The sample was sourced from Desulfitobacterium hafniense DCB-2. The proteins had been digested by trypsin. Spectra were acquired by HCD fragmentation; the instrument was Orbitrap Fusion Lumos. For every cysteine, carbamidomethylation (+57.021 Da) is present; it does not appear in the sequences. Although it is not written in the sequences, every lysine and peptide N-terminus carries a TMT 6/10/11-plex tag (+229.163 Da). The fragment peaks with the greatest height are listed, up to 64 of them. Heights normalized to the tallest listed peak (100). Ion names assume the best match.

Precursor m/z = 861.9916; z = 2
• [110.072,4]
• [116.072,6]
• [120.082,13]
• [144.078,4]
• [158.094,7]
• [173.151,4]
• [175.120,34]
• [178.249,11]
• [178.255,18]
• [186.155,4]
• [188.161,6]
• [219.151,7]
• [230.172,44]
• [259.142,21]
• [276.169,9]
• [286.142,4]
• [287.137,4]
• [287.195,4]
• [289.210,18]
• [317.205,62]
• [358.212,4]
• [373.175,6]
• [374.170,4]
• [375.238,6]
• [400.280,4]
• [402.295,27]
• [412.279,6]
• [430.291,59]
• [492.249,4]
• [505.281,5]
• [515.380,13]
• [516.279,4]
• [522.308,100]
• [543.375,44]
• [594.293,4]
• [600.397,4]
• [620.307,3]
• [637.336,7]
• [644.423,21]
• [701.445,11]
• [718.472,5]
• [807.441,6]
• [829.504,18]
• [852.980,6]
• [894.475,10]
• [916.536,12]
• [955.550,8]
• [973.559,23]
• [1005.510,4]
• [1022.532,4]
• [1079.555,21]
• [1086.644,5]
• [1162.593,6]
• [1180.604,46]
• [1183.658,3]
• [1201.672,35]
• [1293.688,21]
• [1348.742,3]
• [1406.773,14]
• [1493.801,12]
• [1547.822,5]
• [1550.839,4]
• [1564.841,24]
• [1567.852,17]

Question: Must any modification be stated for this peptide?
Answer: Nope.

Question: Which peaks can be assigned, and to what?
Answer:
175.120,y1 +R
276.169,y2 +T
375.238,y3 +V
522.308,y4 +F
637.336,y5 +D
807.441,y7 +GI
894.475,y8 +S
1022.532,y9 +Q
1079.555,y10 +G
1180.604,y11 +T
1293.688,y12 +I
1406.773,y13 +L
317.205,b1 +S
430.291,b2 +L
543.375,b3 +I
644.423,b4 +T
701.445,b5 +G
829.504,b6 +Q
916.536,b7 +S
973.559,b8 +G
1086.644,b9 +I
1201.672,b10 +D
1348.742,b11 +F
158.094,y1-17
259.142,y2-17
358.212,y3-17
505.281,y4-17
620.307,y5-17
1005.510,y9-17
1162.593,y11-18
412.279,b2-18
955.550,b8-18
1183.658,b10-18
289.210,a1
402.295,a2
515.380,a3
852.980,precursor-18^2
286.142,internal GID
287.137,internal TGQ
373.175,internal SGID
374.170,internal TGQS
120.082,imm(F)
230.172,intact tag

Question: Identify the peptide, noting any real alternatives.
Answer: SLITGQSGIDFVTR
ID confidence: near certain

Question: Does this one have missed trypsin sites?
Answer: Missed sites: 0.

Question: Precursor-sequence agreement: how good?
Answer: The calculated value is m/z 861.9830, and the resulting error is +10.0 ppm.

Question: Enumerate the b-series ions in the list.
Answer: b1, b2, b3, b4, b5, b6, b7, b8, b9, b10 and b11.